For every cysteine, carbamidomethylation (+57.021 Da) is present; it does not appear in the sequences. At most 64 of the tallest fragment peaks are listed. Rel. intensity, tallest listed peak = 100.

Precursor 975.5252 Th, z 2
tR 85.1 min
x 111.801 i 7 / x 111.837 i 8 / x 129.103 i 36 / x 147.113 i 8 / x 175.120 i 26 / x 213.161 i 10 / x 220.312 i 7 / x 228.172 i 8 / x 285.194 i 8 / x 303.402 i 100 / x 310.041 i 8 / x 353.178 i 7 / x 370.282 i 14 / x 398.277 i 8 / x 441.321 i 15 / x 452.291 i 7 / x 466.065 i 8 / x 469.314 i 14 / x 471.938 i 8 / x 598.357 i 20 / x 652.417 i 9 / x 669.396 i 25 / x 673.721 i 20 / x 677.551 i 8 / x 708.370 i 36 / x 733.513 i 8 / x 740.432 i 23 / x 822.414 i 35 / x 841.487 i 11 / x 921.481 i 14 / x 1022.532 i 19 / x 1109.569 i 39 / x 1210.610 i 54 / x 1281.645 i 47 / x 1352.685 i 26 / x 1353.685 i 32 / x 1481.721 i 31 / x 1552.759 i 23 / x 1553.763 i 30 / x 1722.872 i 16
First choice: KVGLAEAATSTVNPTTAYR 99%
PTMs: none | Formula: C84H140N24O29 | Precursor error: +7.2 ppm | Intensity explained: 70% | Order taken from the database: K1-V2, P14-Y18
Assigned peaks:
x 111.801 i 7 annotation none / x 111.837 i 8 annotation none / x 129.103 i 36 annotation none / x 147.113 i 8 annotation none / x 175.120 i 26 annotation y1 / x 213.161 i 10 annotation none / x 220.312 i 7 annotation none / x 228.172 i 8 annotation b2 / x 285.194 i 8 annotation b3 / x 303.402 i 100 annotation none / x 310.041 i 8 annotation none / x 353.178 i 7 annotation none / x 370.282 i 14 annotation a4 / x 398.277 i 8 annotation b4 / x 441.321 i 15 annotation a5 / x 452.291 i 7 annotation b5-NH3 / x 466.065 i 8 annotation none / x 469.314 i 14 annotation b5 / x 471.938 i 8 annotation none / x 598.357 i 20 annotation b6 / x 652.417 i 9 annotation none / x 669.396 i 25 annotation b7 / x 673.721 i 20 annotation none / x 677.551 i 8 annotation none / x 708.370 i 36 annotation y6 / x 733.513 i 8 annotation none / x 740.432 i 23 annotation b8 / x 822.414 i 35 annotation y7 / x 841.487 i 11 annotation b9 / x 921.481 i 14 annotation y8 / x 1022.532 i 19 annotation y9 / x 1109.569 i 39 annotation y10 / x 1210.610 i 54 annotation y11 / x 1281.645 i 47 annotation y12 / x 1352.685 i 26 annotation y13 / x 1353.685 i 32 annotation y13 13C / x 1481.721 i 31 annotation y14 / x 1552.759 i 23 annotation y15 / x 1553.763 i 30 annotation y15 13C / x 1722.872 i 16 annotation y17

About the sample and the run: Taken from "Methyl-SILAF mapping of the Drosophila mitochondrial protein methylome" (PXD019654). The sample derives from Drosophila melanogaster. Proteins were cut into peptides with trypsin. Fragmentation mode: HCD.